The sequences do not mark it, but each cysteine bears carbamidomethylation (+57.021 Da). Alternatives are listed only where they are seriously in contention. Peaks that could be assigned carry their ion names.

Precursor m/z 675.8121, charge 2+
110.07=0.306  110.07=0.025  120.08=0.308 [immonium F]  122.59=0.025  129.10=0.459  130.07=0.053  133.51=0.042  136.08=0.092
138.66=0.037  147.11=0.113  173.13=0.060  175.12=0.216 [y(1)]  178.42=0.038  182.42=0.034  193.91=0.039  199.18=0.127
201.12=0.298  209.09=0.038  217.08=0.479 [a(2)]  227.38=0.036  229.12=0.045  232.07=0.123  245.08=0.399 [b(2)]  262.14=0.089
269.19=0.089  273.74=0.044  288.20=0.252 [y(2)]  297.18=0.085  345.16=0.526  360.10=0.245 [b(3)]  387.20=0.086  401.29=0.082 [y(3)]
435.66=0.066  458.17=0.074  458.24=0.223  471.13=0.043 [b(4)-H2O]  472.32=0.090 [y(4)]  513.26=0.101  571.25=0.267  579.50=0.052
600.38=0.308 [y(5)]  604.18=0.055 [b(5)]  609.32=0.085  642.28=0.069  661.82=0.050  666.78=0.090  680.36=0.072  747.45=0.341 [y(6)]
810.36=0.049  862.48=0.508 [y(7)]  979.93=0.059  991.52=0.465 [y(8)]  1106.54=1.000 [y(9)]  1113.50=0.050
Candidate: DEDEDFQAILR - 99%
Modified residues: none
Formula: C57H87N15O23
Monoisotopic mass: 1349.6099 Da
Explained intensity: 53%
Bond coverage: 9 of 10
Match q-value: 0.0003
Order not shown by the fragments: D1-E2

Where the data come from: Source organism: Mus musculus. The sample: material: CD4+ effector T cells; extract: Strep-Tactin affinity purification of PD-1 complexes. The peptides result from digestion with trypsin. Instrument | Orbitrap Fusion Lumos. Note that fragments of known charge are reported as if singly charged.